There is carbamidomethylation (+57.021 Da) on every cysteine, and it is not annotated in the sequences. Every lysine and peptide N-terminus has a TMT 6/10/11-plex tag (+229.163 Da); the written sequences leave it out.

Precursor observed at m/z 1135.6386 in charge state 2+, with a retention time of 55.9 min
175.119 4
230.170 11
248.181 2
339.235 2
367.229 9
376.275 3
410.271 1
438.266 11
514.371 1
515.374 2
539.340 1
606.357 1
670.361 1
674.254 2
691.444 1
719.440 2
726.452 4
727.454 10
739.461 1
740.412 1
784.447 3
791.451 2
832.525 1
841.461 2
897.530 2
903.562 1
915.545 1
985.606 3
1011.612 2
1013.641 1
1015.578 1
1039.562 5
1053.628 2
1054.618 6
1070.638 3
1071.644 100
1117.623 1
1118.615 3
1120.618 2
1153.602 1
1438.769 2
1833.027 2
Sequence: HAPALLALTNPTTNSYK (good)
Molecular formula: C97[13C]8H170N24[15N]2O29
Calculated mass: 2269.2836 Da
Explained intensity: 27%
Bond coverage: 12 of 16
Observed mass: 2269.263 Da
Matched peaks: 230.170 tag ion, 339.235 a1, 367.229 b1, 376.275 y1, 410.271 a2, 438.266 b2, 539.340 y2, 606.357 b4, 691.444 a5, 719.440 b5, 740.412 y4, 832.525 b6, 841.461 y5, 903.562 b7, 1039.562 y7, 1153.602 y8, 1438.769 y11, 1833.027 y15

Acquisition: Taxonomy: Synechococcus elongatus PCC 7942 = FACHB-805. Sample conditions: strain: PCC 7942; method: TMT labelling, nanoLC-MS/MS Q Exactive HF-X, HCD DDA; mixed conditions: uninduced, 2 h induced, 4 h induced degron system (3 replicates each). The peptides come from proteins digested with trypsin.